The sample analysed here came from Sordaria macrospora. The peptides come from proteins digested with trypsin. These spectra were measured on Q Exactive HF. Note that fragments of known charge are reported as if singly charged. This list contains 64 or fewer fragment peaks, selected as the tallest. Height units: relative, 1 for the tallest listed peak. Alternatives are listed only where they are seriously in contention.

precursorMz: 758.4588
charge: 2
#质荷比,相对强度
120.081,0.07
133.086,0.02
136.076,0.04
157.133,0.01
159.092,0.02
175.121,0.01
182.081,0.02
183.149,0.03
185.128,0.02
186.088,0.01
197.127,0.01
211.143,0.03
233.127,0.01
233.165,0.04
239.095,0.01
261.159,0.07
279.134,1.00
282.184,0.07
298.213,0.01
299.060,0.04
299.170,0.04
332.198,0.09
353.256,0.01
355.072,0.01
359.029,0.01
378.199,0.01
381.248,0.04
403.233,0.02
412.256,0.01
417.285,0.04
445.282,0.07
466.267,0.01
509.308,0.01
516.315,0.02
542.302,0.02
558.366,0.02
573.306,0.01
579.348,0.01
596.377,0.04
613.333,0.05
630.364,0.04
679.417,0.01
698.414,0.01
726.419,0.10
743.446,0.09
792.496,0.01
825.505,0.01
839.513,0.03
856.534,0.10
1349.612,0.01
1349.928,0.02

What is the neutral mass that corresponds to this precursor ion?
1514.903 Da; that is (m/z − 1.00728) times 2.

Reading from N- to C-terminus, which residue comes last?
Arginine, R.

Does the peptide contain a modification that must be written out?
No, none.

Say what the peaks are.
m/z 175.121: y1 +R
m/z 743.446: y6
m/z 261.159: b2 +FL
m/z 332.198: b3 +A
m/z 403.233: b4 +A
m/z 516.315: b5 +L
m/z 542.302: y4-NH3
m/z 726.419: y6-NH3
m/z 233.165: a2
m/z 120.081: immonium F

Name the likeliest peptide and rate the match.
FLAALKEALREVR - high, 90%

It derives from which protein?
histidinol-phosphate transaminase (SMACR_00990, A0A8S8ZLS9), residues 389 to 401.

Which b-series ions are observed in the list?
b2, b3, b4 and b5.